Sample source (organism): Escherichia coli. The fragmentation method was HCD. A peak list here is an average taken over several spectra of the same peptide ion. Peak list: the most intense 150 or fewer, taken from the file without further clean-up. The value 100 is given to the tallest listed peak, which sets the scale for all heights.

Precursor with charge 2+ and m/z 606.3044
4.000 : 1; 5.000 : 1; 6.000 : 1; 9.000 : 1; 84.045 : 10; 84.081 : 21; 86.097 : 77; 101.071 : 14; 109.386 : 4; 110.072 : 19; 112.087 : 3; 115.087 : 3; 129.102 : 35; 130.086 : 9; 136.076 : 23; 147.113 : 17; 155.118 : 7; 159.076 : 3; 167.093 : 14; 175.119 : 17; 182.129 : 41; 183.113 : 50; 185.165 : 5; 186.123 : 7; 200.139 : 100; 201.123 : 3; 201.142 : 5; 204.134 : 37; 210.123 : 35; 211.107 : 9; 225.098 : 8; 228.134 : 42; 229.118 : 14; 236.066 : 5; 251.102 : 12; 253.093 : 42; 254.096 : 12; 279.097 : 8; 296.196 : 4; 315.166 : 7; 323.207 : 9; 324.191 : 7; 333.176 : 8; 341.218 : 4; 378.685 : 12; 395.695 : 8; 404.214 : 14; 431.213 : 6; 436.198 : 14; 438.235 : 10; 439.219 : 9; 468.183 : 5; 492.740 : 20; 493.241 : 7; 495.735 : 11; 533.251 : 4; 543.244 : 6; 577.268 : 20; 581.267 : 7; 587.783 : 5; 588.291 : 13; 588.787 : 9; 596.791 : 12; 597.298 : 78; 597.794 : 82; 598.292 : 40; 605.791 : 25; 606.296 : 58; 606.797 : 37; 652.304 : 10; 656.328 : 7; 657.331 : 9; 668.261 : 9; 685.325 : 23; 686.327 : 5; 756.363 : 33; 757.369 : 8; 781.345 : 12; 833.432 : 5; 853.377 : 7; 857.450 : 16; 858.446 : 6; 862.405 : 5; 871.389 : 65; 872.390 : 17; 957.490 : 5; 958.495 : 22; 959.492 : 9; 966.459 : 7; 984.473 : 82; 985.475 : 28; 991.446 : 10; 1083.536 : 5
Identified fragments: immonium E-18 at 84.045, immonium K-17 at 84.081, immonium L/I at 86.097, a1 at 101.071, immonium H at 110.072, y1-18 at 129.102, y1-17 at 130.086, y1 at 147.113, internal AS at 159.076, y2-18 at 186.123, a2 at 200.139, internal ID-28 at 201.123, a2 iso1 at 201.142, y2 at 204.134, b2-18 at 210.123, b2-17 at 211.107, b2 at 228.134, internal ID at 229.118, y3-18 at 315.166, b3-18 at 323.207, b3-17 at 324.191, y3 at 333.176, b3 at 341.218, y7^2 at 378.685, b7-18^2 at 395.695, y4 at 404.214, b8-18^2 at 431.213, y8^2 at 436.198, b4-18 at 438.235, b4-17 at 439.219, internal DASH[Carbamidomethyl] at 468.183, y9^2 at 492.740, y9^2 iso1 at 493.241, b9-18^2 at 495.735, b10^2 at 533.251, y5-17 at 581.267, parent-18^2 at 597.298, parent-17^2 at 597.794, parent-17^2 iso1 at 598.292, parent^2 at 606.296, parent^2 iso1 at 606.797, y6 at 685.325, y6 iso1 at 686.327, y7 at 756.363, y7 iso1 at 757.369, y8-18 at 853.377, b8-17 at 862.405, y8 at 871.389, y8 iso1 at 872.390, y9-18 at 966.459, y9 at 984.473, y9 iso1 at 985.475, b9-17 at 991.446, y10 at 1083.536
Suggested sequence: QVIDASH[Carbamidomethyl]AEGK [secure]
Formula: C50H82N16O19
Theoretical neutral mass: 1210.5942 Da
Bonds covered: 9 of 10
Stretches of unproven order: S6-H7